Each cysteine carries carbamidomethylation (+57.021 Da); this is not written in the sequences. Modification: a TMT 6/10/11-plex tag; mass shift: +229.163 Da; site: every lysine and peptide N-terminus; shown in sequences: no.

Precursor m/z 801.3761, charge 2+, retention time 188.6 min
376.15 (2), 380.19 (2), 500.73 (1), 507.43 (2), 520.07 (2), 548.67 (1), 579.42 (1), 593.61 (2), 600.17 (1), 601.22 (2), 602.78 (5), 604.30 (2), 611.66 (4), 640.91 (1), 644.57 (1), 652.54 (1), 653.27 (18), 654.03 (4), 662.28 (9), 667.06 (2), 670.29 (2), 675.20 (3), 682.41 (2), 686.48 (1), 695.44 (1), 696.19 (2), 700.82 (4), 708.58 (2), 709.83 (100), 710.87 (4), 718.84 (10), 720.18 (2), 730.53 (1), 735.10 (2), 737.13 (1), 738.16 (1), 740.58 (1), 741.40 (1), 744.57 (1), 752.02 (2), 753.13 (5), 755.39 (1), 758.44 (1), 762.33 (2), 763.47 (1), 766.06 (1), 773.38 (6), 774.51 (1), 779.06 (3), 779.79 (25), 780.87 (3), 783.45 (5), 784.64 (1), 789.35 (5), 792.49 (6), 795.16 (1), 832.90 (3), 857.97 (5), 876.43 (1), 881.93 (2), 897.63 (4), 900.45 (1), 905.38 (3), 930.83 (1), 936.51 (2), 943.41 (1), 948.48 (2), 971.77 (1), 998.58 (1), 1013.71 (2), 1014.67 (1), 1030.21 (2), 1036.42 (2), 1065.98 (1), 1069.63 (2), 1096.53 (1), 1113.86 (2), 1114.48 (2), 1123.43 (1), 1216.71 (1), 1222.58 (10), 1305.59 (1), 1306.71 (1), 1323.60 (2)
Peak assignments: 380.19 = y3, 675.20 = b4, 789.35 = b5, 792.49 = precursor-H2O 2+, 1222.58 = b9
Match: DCVANSCSVTLF, 90%
Formula: C64[13C]4H109N16[15N]O23S2 | Calculated monoisotopic mass: 1600.7428 Da | Intensity explained: 8% | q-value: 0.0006 | Termini: one end was not made by the enzyme | Order taken from the database: D1-A4, S6-V9, T10-F12

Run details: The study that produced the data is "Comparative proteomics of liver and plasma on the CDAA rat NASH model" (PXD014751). The sample was taken from Rattus norvegicus. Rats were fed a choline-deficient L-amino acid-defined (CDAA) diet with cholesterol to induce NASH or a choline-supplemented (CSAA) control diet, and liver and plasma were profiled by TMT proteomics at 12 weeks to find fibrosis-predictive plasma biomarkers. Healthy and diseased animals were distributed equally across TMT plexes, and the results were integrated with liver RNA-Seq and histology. The sample: strain: Han Wistar (RjHan:WI); time: 12 weeks on diet; diet: CDAA and CSAA animals mixed in one TMT plex. Protein cleavage by trypsin. The fragmentation method was CID, and the measurements were made on Orbitrap Fusion Lumos. Fragment m/z values are accurate only to about 0.5.